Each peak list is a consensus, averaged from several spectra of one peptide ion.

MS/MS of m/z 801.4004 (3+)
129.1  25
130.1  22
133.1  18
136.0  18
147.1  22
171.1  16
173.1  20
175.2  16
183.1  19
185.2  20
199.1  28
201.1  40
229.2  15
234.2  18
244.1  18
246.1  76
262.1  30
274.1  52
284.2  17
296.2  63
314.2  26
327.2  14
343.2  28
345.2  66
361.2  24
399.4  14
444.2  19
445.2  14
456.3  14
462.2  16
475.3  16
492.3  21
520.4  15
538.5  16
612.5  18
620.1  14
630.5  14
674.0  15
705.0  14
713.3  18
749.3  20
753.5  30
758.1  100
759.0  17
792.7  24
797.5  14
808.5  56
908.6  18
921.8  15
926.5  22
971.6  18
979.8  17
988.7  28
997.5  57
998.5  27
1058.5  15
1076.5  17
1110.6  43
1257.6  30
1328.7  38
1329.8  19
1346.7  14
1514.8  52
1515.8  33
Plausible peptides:
* ISLIC[Carbamidomethyl]TVTPASSNSEETHNTLK [0.99]
Formula: C100H168N28O38S | Calculated mass: 2401.1795 Da | Matched intensity: 41% | Cleavages seen: 15 of 21 | Order taken from the database: I1-S2, T6-V7, P9-A10, S12-N13, T20-L21
Fragment annotation:
m/z 129.1: y1-H2O
m/z 147.1: y1
m/z 173.1: a2
m/z 183.1: b2-H2O
m/z 201.1: b2
m/z 296.2: b3-H2O
m/z 314.2: b3
m/z 343.2: y3-H2O
m/z 361.2: y3
m/z 475.3: y4
m/z 612.5: y5
m/z 630.5: y11++
m/z 674.0: y12++
m/z 713.3: y6
m/z 758.1: y14++
m/z 808.5: y15++
m/z 908.6: y17++
m/z 971.6: y8
m/z 988.7: y18++
m/z 1058.5: y9
m/z 1346.7: y12
m/z 1514.8: y14
m/z 1515.8: y14 isotope

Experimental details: The sample is from Zea mays. Frag. method: HCD. Fragment tolerance: 0.5 m/z.